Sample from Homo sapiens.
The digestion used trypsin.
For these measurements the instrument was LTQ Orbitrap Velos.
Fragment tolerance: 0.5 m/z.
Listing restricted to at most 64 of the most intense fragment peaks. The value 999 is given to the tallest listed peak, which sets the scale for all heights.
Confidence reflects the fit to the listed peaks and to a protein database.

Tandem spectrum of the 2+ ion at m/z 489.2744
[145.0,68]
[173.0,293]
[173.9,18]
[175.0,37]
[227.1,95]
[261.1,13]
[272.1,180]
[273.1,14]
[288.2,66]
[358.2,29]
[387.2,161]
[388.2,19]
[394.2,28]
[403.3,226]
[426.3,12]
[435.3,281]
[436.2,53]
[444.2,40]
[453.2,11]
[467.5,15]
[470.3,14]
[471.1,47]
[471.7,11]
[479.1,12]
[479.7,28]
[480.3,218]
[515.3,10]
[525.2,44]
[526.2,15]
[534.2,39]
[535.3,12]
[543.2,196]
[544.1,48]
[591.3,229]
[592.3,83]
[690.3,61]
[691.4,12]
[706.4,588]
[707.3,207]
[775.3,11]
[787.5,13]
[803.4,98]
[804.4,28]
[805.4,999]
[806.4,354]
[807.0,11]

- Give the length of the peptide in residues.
  Length: 9 residues.

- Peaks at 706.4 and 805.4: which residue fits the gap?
  Measured gap 99.0 versus residue mass 99.1: a match to valine (V).

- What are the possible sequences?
  TAVDGVFIR (0.99)

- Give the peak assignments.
  145.0  a2
173.0  b2
175.0  y1
272.1  b3
288.2  y2
387.2  b4
388.2  b4 isotope
394.2  y7-18^2
403.3  y7^2
435.3  y3
436.2  y3 isotope
444.2  b5
480.3  parent-18^2
525.2  b6-18
526.2  b6-18 isotope
534.2  y4
535.3  y4 isotope
543.2  b6
544.1  b6 isotope
591.3  y5
592.3  y5 isotope
690.3  b7
691.4  b7 isotope
706.4  y6
707.3  y6 isotope
803.4  b8
804.4  b8 isotope
805.4  y7
806.4  y7 isotope

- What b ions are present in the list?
  b2, b3, b4, b5, b6, b7 and b8.

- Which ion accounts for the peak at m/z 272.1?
  Ion: b3. m/z: 272.1. Corresponds to the first 3 residues (TAV), charge 1+.